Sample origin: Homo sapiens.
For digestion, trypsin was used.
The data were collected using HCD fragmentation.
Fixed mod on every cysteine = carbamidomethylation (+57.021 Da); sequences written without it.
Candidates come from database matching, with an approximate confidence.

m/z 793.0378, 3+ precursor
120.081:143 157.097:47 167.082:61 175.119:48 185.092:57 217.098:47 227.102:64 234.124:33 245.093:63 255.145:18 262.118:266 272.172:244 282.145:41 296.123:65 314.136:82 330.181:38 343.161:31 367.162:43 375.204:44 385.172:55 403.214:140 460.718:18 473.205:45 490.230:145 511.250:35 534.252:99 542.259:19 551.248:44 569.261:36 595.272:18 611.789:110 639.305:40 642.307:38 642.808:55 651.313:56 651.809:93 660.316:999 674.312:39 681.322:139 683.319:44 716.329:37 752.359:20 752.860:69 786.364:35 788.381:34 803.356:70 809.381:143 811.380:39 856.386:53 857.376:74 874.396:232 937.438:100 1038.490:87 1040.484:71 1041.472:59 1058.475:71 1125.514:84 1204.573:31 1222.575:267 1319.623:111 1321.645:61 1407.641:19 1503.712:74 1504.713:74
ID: FNLDPESAPSPPSTQQFMMPR
How sure: 99%
Other contenders: none
Mods: none | Elemental formula: C104H157N27O33S2 | Calculated mass: 2376.0879 Da | Mass error: +1.6 ppm | Explained intensity: 86% | Organism: Homo sapiens | Observed mass: 2376.092 Da | Residues the ladder does not order: F1-N2, P5-E6, P9-S10
Annotation:
m/z 175.119: y(1)
m/z 272.172: y(2)
m/z 403.214: y(3)
m/z 534.252: y(4)
m/z 681.322: y(5)
m/z 809.381: y(6)
m/z 937.438: y(7)
m/z 1038.490: y(8)
m/z 1125.514: y(9)
m/z 1222.575: y(10)
m/z 611.789: y(10)²⁺
m/z 1319.623: y(11)
m/z 660.316: y(11)²⁺
m/z 1503.712: y(13)
m/z 752.359: y(13)²⁺
m/z 262.118: b(2)
m/z 375.204: b(3)
m/z 490.230: b(4)
m/z 716.329: b(6)
m/z 803.356: b(7)
m/z 874.396: b(8)
m/z 1058.475: b(10)
m/z 255.145: y(2)-NH3
m/z 1204.573: y(10)-H2O
m/z 651.313: y(11)-H2O²⁺
m/z 651.809: y(11)-NH3²⁺
m/z 245.093: b(2)-NH3
m/z 473.205: b(4)-NH3
m/z 856.386: b(8)-H2O
m/z 857.376: b(8)-NH3
m/z 234.124: a(2)
m/z 157.097: internal PS-CO
m/z 167.082: internal PS-H2O
m/z 185.092: internal PS
m/z 227.102: internal PE
m/z 282.145: internal PSP
m/z 296.123: internal PES-H2O
m/z 314.136: internal PES
m/z 343.161: internal NLD
m/z 385.172: internal PESA
m/z 511.250: internal PPSTQ
m/z 542.259: internal PSTQQ
m/z 569.261: internal PESAPS
m/z 120.081: F immonium
m/z 1504.713: y(13) iso1